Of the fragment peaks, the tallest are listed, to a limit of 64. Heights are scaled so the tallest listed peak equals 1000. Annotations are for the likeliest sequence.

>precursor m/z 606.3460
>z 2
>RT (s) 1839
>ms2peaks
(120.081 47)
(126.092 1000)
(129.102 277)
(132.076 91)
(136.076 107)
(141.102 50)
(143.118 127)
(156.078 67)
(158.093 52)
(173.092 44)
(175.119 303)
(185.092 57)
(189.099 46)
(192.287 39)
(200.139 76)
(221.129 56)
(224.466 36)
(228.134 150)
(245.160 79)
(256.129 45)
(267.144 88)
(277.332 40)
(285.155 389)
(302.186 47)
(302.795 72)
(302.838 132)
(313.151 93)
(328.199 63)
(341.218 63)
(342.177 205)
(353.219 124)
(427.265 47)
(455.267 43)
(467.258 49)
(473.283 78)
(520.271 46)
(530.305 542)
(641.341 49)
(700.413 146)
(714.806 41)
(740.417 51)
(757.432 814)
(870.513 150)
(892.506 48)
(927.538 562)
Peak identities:
* 757.432 = y6
* 530.305 = y4
* 175.119 = y1
* 342.177 = internal NLN
* 228.134 = b2
* 200.139 = a2
* 341.218 = b3
* 158.093 = y1-NH3
Hits: {"INLNINLQNR": "98%"}
Bonds covered: 5 of 9
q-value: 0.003
Observed mass: 1210.677 Da
Peptide ends: one end was not made by the enzyme
Stretches of unproven order: I1-N2, I5-N6, L7-N9

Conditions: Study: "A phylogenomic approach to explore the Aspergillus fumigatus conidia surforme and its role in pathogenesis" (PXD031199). Conditions of this sample: material: conidial surface peptides (trypsin shaving); medium: potato dextrose agar. Cleavage enzyme: trypsin. Measured on Q Exactive HF.